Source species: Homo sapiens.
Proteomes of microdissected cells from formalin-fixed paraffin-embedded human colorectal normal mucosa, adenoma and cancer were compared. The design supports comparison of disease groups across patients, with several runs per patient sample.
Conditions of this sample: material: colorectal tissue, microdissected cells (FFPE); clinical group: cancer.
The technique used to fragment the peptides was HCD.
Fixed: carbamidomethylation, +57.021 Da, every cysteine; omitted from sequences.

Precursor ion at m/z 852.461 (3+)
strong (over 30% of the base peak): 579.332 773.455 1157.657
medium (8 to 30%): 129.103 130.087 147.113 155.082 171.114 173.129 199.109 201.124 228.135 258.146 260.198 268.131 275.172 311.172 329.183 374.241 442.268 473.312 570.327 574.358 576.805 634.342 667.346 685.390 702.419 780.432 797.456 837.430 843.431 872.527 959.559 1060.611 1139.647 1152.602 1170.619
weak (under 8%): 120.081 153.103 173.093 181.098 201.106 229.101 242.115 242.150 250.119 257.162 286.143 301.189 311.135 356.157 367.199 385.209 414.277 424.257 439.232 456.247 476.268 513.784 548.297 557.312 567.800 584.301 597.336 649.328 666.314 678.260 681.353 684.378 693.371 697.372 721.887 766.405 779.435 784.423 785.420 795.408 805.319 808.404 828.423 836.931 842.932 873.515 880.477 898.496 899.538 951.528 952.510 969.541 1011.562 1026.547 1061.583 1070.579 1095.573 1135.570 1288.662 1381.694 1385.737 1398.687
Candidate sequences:
1. SLGALQNLTAGSGPMPTSVAQTVVQK, 99%
Modifications: none
Calculated monoisotopic mass: 2554.3425 Da
Matched intensity: 73%
Bonds covered: 22 of 25
Source protein: Plakophilin-2 (PKP2, Q99959)
Measured neutral mass: 2554.361 Da
Order taken from the database: S1-L2, G11-S12, P14-M15
Matched peaks: 147.113 -> y1+ +K, 275.172 -> y2+ +Q, 374.241 -> y3+ +V, 473.312 -> y4+ +V, 574.358 -> y5+ +T, 702.419 -> y6+ +Q, 773.455 -> y7+ +A, 872.527 -> y8+ +V, 959.559 -> y9+ +S, 1060.611 -> y10+ +T, 1157.657 -> y11+ +P, 579.332 -> y11++, 721.887 -> y14++ +GPM, 201.124 -> b2+ +SL, 258.146 -> b3+ +G, 329.183 -> b4+ +A, 442.268 -> b5+ +L, 570.327 -> b6+ +Q, 684.378 -> b7+ +N, 797.456 -> b8+ +L, 898.496 -> b9+ +T, 969.541 -> b10+ +A, 1170.619 -> b13+ +GSG, 129.103 -> y1-H2O+, 130.087 -> y1-NH3+, 257.162 -> y2-H2O+, 685.390 -> y6-NH3+, 1139.647 -> y11-H2O+, 311.172 -> b4-H2O+, 424.257 -> b5-H2O+, 667.346 -> b7-NH3+, 780.432 -> b8-NH3+, 951.528 -> b10-H2O+, 952.510 -> b10-NH3+, 1095.573 -> b12-H2O+, 1152.602 -> b13-H2O+, 1381.694 -> b15-NH3+, 173.129 -> a2+, 301.189 -> a4+, 155.082 -> int GP, 171.114 -> int LG, 173.093 -> int TA, 181.098 -> int PT-H2O, 199.109 -> int PT, 201.106 -> int PM-CO, 228.135 -> int NL, 229.101 -> int PM, 242.115 -> int SGP, 242.150 -> int LQ, 268.131 -> int PTS-H2O, 286.143 -> int PTS, 385.209 -> int PTSV, 456.247 -> int PTSVA